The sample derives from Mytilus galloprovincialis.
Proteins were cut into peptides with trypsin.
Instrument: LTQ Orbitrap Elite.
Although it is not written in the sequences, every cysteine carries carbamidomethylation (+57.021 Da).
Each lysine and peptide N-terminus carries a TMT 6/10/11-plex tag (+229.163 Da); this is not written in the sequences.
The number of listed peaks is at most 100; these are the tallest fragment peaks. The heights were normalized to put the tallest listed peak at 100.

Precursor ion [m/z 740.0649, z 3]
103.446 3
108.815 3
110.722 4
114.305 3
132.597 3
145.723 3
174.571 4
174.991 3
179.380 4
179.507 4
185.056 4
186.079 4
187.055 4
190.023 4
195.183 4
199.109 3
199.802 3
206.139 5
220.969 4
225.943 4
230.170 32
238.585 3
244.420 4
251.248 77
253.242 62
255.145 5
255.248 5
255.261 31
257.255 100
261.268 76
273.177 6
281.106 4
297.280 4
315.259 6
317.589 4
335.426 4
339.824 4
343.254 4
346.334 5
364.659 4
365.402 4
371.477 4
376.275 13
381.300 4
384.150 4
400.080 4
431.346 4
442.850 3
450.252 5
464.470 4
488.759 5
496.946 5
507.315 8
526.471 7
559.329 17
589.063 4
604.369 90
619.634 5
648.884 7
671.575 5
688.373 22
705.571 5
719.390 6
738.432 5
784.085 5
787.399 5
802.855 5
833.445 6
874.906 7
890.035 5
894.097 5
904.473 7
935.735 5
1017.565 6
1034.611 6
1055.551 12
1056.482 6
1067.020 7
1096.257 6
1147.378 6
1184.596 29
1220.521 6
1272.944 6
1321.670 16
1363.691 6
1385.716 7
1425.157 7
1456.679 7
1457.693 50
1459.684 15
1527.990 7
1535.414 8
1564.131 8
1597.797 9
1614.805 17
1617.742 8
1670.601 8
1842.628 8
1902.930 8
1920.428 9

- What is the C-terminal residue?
  The residue is lysine (K).

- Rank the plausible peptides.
  LTDEIRDEIANDPMK, probability 99%

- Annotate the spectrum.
  tag ion	230.170
a1	315.259
b1	343.254
y1	376.275
y2	507.315
b3	559.329
y3	604.369
b4	688.373
y4	719.390
y5	833.445
y6	904.473
y7	1017.565
b7-NH3	1055.551
b8-NH3	1184.596
b12-NH3	1597.797
b12	1614.805

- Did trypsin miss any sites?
  Count: 1. Location: after R6.

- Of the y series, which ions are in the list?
  y1, y2, y3, y4, y5, y6 and y7.

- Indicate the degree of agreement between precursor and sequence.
  The calculated m/z equals 740.0645; accordingly, the error equals +0.5 ppm.